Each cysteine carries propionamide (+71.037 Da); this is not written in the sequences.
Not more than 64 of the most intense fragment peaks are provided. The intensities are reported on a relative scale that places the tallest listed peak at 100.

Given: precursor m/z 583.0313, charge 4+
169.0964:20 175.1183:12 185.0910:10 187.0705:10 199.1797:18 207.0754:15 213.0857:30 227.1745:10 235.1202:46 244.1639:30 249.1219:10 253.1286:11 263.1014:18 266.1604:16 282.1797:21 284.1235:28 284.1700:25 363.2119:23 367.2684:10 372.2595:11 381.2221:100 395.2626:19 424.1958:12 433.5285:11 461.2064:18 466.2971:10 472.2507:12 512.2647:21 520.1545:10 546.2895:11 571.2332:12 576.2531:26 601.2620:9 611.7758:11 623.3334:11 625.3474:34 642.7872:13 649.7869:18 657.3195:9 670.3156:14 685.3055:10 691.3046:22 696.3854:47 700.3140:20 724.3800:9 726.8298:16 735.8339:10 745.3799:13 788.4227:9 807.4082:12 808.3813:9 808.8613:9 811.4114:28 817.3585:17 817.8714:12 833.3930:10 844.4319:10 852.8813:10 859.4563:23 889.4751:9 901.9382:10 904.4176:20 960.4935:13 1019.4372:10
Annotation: 381.2221 is y3; 696.3854 is y6; 625.3474 is y5; 284.1235 is b3; 284.1700 is y2; 859.4563 is y7; 363.2119 is y3-H2O; 512.2647 is y4; 169.0964 is b2; 817.3585 is b15++; 726.8298 is b14-H2O++; 266.1604 is y2-H2O; 960.4935 is y8; 571.2332 is internal PDATAD; 611.7758 is b12++; 852.8813 is b16++; 844.4319 is y14++; 685.3055 is b13++; 901.9382 is y15++; 735.8339 is b14++; 808.8613 is b15-NH3++
Top candidate: APDATADTGRHEFTYALMPHK (0.99)
Elemental formula: C102H153N29O32S
Precursor error: +0.2 ppm
Matched intensity: 42%
Bonds covered: 12 of 20
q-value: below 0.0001
Residues the ladder does not order: A1-P2, A4-A6, T8-E12, H20-K21

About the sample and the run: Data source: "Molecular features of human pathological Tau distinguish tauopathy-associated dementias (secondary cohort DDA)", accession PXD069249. The sample was sourced from Homo sapiens. Digested with trypsin. How were the spectra acquired? On Q Exactive HF, using HCD.